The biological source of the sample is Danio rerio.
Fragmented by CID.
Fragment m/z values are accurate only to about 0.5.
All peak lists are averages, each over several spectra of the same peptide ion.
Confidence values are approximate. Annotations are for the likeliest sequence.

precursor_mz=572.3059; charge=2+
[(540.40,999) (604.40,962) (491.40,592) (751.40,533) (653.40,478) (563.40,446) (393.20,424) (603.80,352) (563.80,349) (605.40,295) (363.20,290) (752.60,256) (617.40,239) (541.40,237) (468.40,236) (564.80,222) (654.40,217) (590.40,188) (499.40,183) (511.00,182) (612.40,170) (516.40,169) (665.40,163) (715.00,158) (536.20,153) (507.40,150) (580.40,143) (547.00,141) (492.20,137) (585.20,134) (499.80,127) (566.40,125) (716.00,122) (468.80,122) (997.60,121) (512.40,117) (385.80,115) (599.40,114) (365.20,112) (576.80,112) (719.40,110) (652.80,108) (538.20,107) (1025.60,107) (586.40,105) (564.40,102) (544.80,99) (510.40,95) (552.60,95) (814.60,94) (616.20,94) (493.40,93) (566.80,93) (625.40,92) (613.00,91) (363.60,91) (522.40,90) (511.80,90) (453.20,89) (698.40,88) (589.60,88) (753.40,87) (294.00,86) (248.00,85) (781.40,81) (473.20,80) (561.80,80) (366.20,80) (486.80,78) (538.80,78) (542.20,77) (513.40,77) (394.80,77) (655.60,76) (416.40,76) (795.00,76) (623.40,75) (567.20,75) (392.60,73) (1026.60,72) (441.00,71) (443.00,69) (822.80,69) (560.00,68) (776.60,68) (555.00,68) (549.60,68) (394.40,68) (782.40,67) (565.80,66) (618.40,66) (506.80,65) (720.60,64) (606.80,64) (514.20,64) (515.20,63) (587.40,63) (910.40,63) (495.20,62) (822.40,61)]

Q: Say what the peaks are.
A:
m/z 363.20: y3
m/z 365.20: a4
m/z 393.20: b4
m/z 394.40: b4 13C
m/z 468.40: y8 2+
m/z 491.40: y4
m/z 492.20: y4 13C
m/z 522.40: b5-H2O
m/z 540.40: b5
m/z 541.40: b5 13C
m/z 563.40: precursor-H2O 2+
m/z 604.40: y5
m/z 605.40: y5 13C
m/z 653.40: b6
m/z 654.40: b6 13C
m/z 751.40: y6
m/z 752.60: y6 13C
m/z 781.40: b7
m/z 822.40: y7
m/z 997.60: b9

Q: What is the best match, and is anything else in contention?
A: Q(pyro)PLAFIQDTK
Match confidence: secure
Other possibilities: n/a